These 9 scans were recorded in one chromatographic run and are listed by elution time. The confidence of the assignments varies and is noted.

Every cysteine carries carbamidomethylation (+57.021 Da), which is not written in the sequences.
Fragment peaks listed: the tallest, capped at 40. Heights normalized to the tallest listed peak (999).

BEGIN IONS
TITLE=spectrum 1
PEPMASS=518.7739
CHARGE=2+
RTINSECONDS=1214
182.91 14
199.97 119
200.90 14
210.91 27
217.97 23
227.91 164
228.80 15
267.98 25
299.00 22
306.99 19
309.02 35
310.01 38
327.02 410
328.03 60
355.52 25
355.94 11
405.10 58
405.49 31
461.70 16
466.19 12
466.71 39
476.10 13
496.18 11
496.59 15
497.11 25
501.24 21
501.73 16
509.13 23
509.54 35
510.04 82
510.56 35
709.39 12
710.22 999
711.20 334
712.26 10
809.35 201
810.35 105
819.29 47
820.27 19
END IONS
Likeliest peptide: no confident match

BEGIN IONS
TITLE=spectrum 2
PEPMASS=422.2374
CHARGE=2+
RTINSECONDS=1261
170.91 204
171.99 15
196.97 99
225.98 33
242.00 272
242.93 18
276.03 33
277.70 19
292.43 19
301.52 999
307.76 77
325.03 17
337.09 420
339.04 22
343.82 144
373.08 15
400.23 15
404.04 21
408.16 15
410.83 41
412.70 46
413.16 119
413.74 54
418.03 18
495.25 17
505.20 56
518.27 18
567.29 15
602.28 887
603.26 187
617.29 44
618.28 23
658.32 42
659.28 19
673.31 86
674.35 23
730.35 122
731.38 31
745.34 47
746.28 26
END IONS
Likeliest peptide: LGAPSGSVR (0.85); LGAPAGTTR (0.05)
Different peptides fit this precursor.
Error: -0.9 ppm; Backbone bonds with an ion: 4 of 8; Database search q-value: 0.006
Fragment assignments under the best match:
505.20: y5
602.28: y6
301.52: y6++
673.31: y7
337.09: y7++
730.35: y8
170.91: b2
242.00: b3
339.04: b4
413.16: precursor-H2O++
603.26: y6 M+1
674.35: y7 M+1
731.38: y8 M+1

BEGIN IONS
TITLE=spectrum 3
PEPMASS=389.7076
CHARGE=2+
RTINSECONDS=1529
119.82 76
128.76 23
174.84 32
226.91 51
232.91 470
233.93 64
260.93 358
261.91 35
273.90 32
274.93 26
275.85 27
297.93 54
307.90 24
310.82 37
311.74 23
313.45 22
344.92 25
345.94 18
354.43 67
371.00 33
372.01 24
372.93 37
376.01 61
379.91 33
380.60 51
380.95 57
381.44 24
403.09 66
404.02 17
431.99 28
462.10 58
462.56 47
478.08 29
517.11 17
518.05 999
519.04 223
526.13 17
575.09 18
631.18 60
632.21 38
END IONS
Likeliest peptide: FLDGAAGK (0.90)
Error: -1.9 ppm; Backbone bonds with an ion: 5 of 7; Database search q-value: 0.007
Fragment assignments:
403.09: y5
518.05: y6
631.18: y7
260.93: b2
376.01: b3
575.09: b6
632.21: b7
232.91: a2
404.02: y5 M+1
519.04: y6 M+1

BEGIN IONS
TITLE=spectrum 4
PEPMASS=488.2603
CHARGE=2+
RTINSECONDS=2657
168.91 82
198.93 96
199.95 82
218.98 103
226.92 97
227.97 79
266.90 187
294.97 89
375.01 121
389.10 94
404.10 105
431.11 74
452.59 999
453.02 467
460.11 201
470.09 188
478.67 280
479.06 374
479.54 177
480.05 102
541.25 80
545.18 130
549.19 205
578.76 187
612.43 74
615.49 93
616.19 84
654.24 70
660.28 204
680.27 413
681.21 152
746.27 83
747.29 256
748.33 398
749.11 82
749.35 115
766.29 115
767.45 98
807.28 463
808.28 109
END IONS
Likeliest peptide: APFDGIVEK (0.80)
Fragment assignments:
375.01: y3
545.18: y5
660.28: y6
807.28: y7
404.10: y7++
452.59: y8++
168.91: b2
431.11: b4
470.09: b5-H2O or y4-H2O
479.06: precursor-H2O++
808.28: y7 M+1

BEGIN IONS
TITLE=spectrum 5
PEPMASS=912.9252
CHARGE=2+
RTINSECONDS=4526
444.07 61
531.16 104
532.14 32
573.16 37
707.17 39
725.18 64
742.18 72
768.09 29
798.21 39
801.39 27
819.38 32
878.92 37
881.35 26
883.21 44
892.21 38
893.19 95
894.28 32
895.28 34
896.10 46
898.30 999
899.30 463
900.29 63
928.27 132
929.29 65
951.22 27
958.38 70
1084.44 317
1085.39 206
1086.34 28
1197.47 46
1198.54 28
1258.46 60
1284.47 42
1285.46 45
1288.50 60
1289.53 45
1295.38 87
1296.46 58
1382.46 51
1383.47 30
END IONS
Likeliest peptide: not identified

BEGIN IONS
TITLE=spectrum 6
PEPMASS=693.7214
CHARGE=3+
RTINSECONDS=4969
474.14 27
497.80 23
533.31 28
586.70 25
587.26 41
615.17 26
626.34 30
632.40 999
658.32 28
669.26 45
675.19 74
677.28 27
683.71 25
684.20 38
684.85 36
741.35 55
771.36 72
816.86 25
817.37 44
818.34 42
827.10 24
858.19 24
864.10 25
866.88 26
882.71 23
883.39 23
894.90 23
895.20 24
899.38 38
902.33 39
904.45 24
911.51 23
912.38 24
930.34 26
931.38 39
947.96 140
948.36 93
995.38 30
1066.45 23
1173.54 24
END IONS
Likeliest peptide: AIPADTKPLNVEVVALDWK (0.60)
Fragment assignments:
632.40: y5
864.10: y15++
947.96: y17++

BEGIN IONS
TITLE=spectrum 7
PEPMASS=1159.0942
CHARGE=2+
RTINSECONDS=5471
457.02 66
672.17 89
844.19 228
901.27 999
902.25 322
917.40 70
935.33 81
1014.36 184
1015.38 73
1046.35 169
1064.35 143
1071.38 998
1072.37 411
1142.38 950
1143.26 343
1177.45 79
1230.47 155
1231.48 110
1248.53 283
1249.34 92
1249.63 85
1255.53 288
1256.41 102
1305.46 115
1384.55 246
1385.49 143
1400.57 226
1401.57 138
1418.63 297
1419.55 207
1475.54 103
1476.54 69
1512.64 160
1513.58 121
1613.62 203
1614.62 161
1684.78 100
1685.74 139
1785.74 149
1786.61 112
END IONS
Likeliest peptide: unidentified

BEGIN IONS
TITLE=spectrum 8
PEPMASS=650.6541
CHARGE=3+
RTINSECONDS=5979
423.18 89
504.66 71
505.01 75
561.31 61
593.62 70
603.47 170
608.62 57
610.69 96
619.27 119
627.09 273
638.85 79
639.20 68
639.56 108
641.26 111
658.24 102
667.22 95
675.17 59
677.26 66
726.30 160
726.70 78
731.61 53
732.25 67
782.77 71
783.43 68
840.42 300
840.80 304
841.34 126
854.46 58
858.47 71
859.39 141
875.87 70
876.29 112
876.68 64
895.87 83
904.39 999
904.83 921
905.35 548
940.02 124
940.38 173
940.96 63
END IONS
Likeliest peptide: not identified

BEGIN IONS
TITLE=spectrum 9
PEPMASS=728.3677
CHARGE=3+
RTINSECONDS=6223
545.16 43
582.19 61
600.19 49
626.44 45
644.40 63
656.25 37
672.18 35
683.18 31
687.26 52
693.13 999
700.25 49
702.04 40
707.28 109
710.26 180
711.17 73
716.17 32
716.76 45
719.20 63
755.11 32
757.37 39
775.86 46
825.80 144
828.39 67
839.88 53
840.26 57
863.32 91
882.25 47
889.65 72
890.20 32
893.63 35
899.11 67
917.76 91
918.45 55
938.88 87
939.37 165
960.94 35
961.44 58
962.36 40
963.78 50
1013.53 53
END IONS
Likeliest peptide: no confident match

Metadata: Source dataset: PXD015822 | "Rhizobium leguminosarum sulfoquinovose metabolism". organism=Rhizobium cf. leguminosarum. Whole-cell lysates in SDS buffer, acetone precipitation, urea/thiourea resuspension, TCEP reduction, chloroacetamide alkylation, overnight trypsin digestion, C18 StageTip cleanup; label-free DDA on LTQ Orbitrap Elite. Sample conditions: material: whole cell lysate; treatment: sulfoquinovose. Protein cleavage by trypsin. Precursors were fragmented using CID; instrument: LTQ Orbitrap Elite. Fragment tolerance: 0.5 m/z.